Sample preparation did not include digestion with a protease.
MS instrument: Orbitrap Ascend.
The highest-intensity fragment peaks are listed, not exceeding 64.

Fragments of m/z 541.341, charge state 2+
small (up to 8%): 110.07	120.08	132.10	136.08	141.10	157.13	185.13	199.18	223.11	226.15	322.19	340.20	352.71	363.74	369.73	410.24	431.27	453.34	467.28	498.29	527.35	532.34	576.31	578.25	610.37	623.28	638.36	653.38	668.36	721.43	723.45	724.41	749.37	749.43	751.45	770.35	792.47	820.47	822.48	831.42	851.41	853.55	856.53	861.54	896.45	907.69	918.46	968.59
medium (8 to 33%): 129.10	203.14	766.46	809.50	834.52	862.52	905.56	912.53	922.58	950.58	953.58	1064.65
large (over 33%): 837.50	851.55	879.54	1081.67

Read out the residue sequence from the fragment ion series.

Converting the precursor at m/z 541.341 (2+) to neutral mass gives 1080.667 Da.

Here is the y series, read from the C-terminus and starting from water plus a proton (19.018):
y1 132.10: +113.08 = L/I
y2 203.14: +71.04 = A
y? 856.53: +653.39 = a gap, left open
y? 953.58: +97.05 = P
From: last y ion; to: whole peptide (MH+); difference: 128.09 = K

The b ladder begins at 1.007 (a proton) and is read from the N-terminus:
b2 226.15: +225.14 = a mass that would fit K + P
b3 340.20: +114.05 = N
b? 653.38: +313.18 = a gap, left open
b? 766.46: +113.08 = L/I
b? 879.54: +113.08 = L/I
b? 950.58: +71.04 = A
Subtracting water and the last b ion from MH+: 113.08 = L/I

The steps fix KPN<gap 313.18>LLAL, where a mass stands for residues that they leave open. L = Leu or Ile.

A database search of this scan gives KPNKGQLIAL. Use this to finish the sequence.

313.18 = KGQ (calculated 313.175)
The whole peptide comes to 1080.666 Da, against 1080.667 measured.

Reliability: firm
Fragment assignments: 132.10 y1 +L; 203.14 y2 +A; 856.53 y8; 953.58 y9 +P; 226.15 b2 +KP; 340.20 b3 +N; 653.38 b6 +KGQ; 766.46 b7 +L; 879.54 b8 +I; 950.58 b9 +A; 185.13 y2-H2O; 322.19 b3-H2O; 749.43 b7-NH3; 861.54 b8-H2O; 862.52 b8-NH3; 431.27 b8-H2O++; 467.28 b9-NH3++; 851.55 a8; 922.58 a9; 532.34 precursor-H2O++; 1081.67 precursor; 638.36 int(PNKGQL)